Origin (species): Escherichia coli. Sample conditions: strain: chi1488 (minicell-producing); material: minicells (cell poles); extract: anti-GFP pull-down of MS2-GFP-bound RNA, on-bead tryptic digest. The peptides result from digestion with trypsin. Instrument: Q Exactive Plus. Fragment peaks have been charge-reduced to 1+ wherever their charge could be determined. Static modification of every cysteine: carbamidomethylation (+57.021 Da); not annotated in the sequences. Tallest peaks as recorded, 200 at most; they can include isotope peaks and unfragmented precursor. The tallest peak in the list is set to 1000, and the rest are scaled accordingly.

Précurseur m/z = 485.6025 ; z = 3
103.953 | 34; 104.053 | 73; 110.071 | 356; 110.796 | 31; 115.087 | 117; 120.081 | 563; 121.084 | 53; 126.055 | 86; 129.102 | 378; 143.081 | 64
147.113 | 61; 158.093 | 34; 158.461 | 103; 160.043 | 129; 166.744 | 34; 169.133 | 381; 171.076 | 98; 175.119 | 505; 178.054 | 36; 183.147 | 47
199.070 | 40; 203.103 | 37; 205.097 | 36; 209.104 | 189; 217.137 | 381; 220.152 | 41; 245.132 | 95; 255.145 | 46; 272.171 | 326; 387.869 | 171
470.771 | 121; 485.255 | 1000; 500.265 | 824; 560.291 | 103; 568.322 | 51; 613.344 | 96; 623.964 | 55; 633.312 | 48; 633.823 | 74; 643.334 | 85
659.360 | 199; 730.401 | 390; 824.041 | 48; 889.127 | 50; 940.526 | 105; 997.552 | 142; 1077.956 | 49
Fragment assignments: {"175.119": "y1 +R", "560.291": "y4 +TFH", "659.360": "y5 +V", "730.401": "y6 +A", "940.526": "y8 +PL", "470.771": "y8 2+", "997.552": "y9 +G", "245.132": "b2 +IM", "158.093": "y1-NH3", "217.137": "a2", "115.087": "int AA-CO", "143.081": "int AA", "104.053": "Imm-M", "110.071": "Imm-H", "120.081": "Imm-F", "121.084": "Imm-F isotope"}
Interpretation: IMAAAGPLAVTFHR (confidence 0.99)
Theoretical neutral mass: 1453.7864 Da | Bond coverage: 7 of 13 | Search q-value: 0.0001 | Protein match: PF03932 family protein CutC (cutC, Q8XCH4) | Residues: 109-122 | Protein's organism: Escherichia coli | Observed mass: 1453.786 Da | Stretches of unproven order: I1-M2, P7-L8, T11-H13